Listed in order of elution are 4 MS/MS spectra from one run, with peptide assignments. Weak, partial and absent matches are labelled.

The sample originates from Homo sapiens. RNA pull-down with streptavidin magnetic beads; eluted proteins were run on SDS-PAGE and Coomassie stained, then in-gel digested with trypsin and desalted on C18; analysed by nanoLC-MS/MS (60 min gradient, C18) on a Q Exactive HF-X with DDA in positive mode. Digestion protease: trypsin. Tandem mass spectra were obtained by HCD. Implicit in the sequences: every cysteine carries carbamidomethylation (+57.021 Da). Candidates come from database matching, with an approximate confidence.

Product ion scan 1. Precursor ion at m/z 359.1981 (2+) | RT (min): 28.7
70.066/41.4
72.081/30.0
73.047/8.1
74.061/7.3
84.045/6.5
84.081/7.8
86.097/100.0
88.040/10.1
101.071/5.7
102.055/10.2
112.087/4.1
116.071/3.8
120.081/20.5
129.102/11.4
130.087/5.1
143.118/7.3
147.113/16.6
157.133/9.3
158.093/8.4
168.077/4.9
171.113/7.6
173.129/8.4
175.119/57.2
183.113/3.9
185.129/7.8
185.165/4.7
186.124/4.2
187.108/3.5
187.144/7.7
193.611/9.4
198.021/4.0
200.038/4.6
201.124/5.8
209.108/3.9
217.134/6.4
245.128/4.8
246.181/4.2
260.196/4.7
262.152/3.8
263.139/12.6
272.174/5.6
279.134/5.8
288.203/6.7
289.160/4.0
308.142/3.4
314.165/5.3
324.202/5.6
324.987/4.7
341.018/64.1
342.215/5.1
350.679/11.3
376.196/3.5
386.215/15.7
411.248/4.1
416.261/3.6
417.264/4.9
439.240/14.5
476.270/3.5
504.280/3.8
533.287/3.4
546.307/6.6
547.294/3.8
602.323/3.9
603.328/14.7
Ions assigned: nothing assigned
Best candidate: no peptide assigned

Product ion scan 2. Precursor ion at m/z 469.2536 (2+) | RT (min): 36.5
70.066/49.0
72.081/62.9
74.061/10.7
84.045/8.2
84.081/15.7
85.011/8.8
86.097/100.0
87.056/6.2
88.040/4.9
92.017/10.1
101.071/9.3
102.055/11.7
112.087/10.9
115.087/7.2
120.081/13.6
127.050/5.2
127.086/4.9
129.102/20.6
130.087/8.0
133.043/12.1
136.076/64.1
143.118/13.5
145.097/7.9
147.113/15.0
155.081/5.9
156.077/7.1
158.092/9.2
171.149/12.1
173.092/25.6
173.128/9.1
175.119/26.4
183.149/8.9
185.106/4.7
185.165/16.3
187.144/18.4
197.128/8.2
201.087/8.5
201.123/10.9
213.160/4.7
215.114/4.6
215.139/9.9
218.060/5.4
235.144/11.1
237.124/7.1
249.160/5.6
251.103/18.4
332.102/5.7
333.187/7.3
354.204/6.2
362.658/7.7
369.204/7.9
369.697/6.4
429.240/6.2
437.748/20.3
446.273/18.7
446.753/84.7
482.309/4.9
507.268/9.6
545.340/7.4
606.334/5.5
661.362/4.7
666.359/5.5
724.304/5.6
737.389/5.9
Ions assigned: nothing assigned
Best candidate: unknown

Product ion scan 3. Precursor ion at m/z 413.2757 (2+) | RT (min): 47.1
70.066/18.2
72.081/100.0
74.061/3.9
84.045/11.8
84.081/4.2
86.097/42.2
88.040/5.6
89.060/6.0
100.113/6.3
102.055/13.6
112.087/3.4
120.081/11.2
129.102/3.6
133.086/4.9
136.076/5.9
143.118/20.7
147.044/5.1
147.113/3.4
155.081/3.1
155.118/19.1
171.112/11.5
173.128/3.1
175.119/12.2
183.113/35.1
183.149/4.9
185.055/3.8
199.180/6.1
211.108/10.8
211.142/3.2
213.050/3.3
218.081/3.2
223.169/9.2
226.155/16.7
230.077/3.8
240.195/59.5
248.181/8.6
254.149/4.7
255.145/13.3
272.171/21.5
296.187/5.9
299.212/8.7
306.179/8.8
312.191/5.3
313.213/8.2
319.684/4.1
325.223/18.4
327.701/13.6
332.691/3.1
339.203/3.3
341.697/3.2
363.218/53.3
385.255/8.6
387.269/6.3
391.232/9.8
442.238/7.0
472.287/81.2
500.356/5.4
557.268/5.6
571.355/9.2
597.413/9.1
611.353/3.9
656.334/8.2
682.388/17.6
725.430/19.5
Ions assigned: nothing assigned
Best candidate: no peptide assigned

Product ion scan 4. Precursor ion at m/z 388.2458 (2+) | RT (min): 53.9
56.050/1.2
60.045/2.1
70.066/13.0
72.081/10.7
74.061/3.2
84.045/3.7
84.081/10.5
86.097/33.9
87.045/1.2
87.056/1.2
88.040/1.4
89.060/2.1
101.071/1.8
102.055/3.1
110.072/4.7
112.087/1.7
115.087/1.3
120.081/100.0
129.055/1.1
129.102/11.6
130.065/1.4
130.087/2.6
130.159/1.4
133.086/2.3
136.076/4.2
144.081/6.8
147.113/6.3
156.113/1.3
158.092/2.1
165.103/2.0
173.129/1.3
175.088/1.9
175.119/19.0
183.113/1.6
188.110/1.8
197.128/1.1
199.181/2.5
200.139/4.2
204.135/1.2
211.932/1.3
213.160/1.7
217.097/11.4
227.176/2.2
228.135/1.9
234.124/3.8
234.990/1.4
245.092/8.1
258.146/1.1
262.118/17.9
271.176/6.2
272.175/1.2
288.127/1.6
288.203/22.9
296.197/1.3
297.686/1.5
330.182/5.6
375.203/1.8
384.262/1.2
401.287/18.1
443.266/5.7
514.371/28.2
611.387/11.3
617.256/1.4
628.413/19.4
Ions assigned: nothing assigned
Best candidate: no reliable match